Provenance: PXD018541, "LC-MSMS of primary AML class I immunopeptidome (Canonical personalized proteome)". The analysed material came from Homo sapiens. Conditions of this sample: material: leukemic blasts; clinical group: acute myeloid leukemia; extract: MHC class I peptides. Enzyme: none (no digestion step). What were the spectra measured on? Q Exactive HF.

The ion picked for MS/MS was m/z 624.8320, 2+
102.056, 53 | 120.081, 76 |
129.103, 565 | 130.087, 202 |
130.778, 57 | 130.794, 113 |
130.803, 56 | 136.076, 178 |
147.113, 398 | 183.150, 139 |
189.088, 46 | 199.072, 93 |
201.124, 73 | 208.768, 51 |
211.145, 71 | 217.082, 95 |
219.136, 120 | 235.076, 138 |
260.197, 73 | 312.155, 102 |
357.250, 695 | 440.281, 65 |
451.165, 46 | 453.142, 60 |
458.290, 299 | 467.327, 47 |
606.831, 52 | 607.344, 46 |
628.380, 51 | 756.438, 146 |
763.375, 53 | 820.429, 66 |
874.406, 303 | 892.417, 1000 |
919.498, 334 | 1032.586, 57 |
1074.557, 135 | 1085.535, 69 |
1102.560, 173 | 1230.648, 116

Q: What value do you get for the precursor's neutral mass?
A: Computed: 1247.649 Da. Method: (m/z − 1.00728) × 2.

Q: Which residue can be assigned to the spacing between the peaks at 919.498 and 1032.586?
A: A gap of 113.088 fits leucine or isoleucine (L/I), residue mass 113.084.

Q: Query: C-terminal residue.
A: The residue is lysine (K).

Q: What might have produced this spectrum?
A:
  ESIYQRDPLK [99%]

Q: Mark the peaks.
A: 102.056: a1 | 129.103: y1-H2O | 130.087: y1-NH3 | 136.076: Imm-Y | 147.113: y1 | 183.150: internal PL-CO | 189.088: a2 | 199.072: b2-H2O | 201.124: internal SI | 211.145: internal PL | 217.082: b2 | 260.197: y2 | 312.155: b3-H2O | 357.250: y3 | 628.380: y5 | 756.438: y6 | 874.406: b7-H2O | 892.417: b7 | 919.498: y7 | 1032.586: y8 | 1074.557: a9 | 1085.535: b9-NH3 | 1102.560: b9

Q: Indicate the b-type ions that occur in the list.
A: b2, b7 and b9.

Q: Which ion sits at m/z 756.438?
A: m/z 756.438 is identified as y6, representing the last 6 residues (QRDPLK), charge 1+.